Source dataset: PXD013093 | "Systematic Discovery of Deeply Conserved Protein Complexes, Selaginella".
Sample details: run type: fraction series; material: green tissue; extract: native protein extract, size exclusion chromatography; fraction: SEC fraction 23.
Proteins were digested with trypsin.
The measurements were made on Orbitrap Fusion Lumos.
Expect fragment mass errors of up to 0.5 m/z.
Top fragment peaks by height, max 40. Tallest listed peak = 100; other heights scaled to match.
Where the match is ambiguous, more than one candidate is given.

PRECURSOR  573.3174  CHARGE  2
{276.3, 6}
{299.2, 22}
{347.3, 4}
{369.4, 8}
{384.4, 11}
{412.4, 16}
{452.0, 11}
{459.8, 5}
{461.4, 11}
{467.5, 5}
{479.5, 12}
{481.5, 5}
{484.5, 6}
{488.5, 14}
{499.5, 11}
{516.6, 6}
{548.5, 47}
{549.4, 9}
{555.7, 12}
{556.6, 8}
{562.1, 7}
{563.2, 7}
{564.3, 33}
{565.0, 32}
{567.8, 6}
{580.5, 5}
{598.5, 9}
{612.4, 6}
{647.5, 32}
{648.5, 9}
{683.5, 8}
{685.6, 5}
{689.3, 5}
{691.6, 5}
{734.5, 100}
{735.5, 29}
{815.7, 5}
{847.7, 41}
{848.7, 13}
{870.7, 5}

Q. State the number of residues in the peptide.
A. 11 residues.

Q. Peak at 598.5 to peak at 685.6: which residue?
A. The difference is 87.1, which corresponds to serine (S), residue mass 87.0.

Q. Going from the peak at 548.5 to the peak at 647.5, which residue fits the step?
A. Here the gap is 99.0, a match for valine (V) with its residue mass of 99.1.

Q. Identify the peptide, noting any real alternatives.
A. LGQISVSNATR [0.99]

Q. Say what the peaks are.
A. 276.3 -> y2; 299.2 -> b3; 347.3 -> y3; 384.4 -> a4; 412.4 -> b4; 461.4 -> y4; 479.5 -> y9-H2O(2+); 481.5 -> b5-H2O; 488.5 -> y9(2+); 499.5 -> b5; 548.5 -> y5; 549.4 -> y5 isotope; 564.3 -> parent-H2O(2+); 580.5 -> b6-H2O; 598.5 -> b6; 647.5 -> y6; 648.5 -> y6 isotope; 685.6 -> b7; 734.5 -> y7; 735.5 -> y7 isotope; 847.7 -> y8; 848.7 -> y8 isotope; 870.7 -> b9

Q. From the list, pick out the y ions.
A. y2, y3, y4, y5, y6, y7, y8 and y9.

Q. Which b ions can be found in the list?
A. b3, b4, b5, b6, b7 and b9.

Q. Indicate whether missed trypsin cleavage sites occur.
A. Count: 0.